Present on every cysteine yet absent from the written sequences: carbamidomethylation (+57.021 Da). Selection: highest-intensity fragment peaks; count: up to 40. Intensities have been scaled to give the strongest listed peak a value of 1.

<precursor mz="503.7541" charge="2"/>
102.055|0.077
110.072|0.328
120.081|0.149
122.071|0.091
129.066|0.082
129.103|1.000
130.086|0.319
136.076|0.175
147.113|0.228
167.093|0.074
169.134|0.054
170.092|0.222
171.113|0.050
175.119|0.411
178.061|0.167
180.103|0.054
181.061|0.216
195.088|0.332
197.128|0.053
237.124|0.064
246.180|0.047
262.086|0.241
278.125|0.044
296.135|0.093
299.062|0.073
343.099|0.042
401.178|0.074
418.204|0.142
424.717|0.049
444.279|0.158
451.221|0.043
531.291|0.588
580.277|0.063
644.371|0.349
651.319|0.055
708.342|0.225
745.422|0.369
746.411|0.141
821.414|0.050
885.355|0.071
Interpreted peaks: {"102.055": "immonium E", "175.119": "y(1)", "262.086": "b(2)", "401.178": "y(3)-NH3", "418.204": "y(3)", "531.291": "y(4)", "644.371": "y(5)", "745.422": "y(6)"}
Sequence: NM(ox)TILNER
Estimated confidence: 99%
Elemental formula: C40H71N13O15S; Calculated mass: 1005.4913 Da; Mass error: +2.3 ppm; Explained intensity: 32%; Bond coverage: 5 of 7; From protein: FprA family A-type flavoprotein (FUT82_13570, A0A0B7GWN0); Observed mass: 1005.494 Da

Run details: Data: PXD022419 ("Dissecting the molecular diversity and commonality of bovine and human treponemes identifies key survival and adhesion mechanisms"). Sample conditions: material: cell pellet. Proteolysis: trypsin. Analysis was carried out on Q Exactive.